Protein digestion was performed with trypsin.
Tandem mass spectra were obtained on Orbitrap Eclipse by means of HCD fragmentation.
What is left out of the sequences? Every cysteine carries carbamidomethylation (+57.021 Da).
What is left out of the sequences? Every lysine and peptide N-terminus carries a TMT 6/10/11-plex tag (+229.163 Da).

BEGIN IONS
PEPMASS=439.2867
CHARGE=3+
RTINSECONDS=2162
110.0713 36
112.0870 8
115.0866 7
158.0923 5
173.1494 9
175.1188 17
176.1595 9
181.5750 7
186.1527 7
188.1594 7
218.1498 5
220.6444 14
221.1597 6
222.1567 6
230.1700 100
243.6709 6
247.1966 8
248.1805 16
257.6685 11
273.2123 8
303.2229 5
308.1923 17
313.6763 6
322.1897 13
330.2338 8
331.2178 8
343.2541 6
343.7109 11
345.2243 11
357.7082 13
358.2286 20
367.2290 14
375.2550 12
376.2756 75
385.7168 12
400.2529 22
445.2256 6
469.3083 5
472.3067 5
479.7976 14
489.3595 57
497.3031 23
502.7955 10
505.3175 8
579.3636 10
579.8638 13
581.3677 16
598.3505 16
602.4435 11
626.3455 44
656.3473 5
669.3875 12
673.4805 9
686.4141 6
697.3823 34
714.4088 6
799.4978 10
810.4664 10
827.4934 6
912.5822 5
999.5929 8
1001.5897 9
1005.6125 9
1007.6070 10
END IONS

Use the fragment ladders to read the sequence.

The precursor at m/z 439.2867, charge 3+, has a neutral mass of 1314.838 Da.

Reading the y ions from the C-terminus, with water plus a proton (19.018) as the start:
y1 376.2756: +357.2578 = K(+229.16)
y2 489.3595: +113.0839 = L/I
y3 602.4435: +113.0840 = L/I
y4 673.4805: +71.0370 = A
What remains between the final y ion and the whole peptide (MH+)? 642.37 = a gap (residues unknown)

We read the b series from the N-terminus, starting from a proton (1.007):
b1 358.2286: +357.2213 = Q with the terminal +229.16
b ion 714.4088: +356.1802 = a gap (residues unknown)
b ion 827.4934: +113.0846 = L/I
Remaining mass between the last b ion and MH+ - H2O: 470.34 = a gap that could be K(+229.16) + L/I

Given the precursor mass, the b ion at 358.2286 and the y ion at 673.4805 break bonds that are 285.14 apart: a gap that could be E + R, or V + W

That gives Q[285.14 Da]ALLK; these steps do not settle the rest. Read L as L or I.

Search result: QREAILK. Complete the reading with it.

RE accounts for the 285.14 gap (calc. 285.144).
The peptide's calculated mass is 1314.839 Da.

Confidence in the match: 0.99
Peak identities: immonium R-NH3 112.0870, cleaved tag 230.1700, b2++ 257.6685, b3-NH3++ 313.6763, b3++ 322.1897, a1 330.2338, b4++ 357.7082, b1 358.2286, y1 376.2756, y2 489.3595, b2-NH3 497.3031, y3 602.4435, b3-NH3 626.3455, y4 673.4805, a4 686.4141, b4-NH3 697.3823, b4 714.4088, a5 799.4978, b5-NH3 810.4664, b5 827.4934